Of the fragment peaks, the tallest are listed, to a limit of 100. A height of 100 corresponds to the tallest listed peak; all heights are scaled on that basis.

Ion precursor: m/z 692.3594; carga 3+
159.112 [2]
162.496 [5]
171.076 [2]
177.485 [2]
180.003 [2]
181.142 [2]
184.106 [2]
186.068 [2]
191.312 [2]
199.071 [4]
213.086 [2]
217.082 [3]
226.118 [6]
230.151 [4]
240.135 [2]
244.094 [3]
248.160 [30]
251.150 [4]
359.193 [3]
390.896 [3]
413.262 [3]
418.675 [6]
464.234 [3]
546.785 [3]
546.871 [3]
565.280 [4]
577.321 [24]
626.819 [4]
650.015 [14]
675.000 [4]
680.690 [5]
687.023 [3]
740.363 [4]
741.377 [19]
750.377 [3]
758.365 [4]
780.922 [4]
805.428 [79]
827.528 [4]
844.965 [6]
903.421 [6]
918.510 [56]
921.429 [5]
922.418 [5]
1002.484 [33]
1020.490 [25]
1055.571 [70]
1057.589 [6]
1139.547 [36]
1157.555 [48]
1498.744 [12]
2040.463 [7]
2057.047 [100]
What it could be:
1. ESGNKEIYVHILDLSETK (99%)
Elemental formula: C91H147N23O32; Precursor mass error: -0.9 ppm; Intensity explained: 66%; Bonds covered: 9 of 17; Neutral mass: 2074.056 Da
Peaks accounted for: 805.428: y7, 1055.571: y9, 918.510: y8, 1157.555: b10, 1139.547: b10-18, 1002.484: b9-18, 248.160: y2, 1020.490: b9, 577.321: y5, 1498.744: b13, 903.421: b8-18, 921.429: b8, 758.365: b7, 626.819: b11-18^2, 740.363: b7-18, 251.150: internal HI, 199.071: b2-18, 230.151: y2-18, 464.234: y4, 359.193: y3-18, 217.082: b2

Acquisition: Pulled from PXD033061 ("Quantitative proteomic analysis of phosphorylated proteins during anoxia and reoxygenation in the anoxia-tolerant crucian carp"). The sample analysed here came from Carassius carassius. The sample: material: brain; extract: phosphopeptides (TiO2 enrichment). Proteins were digested with trypsin. Analysis was carried out on Q Exactive.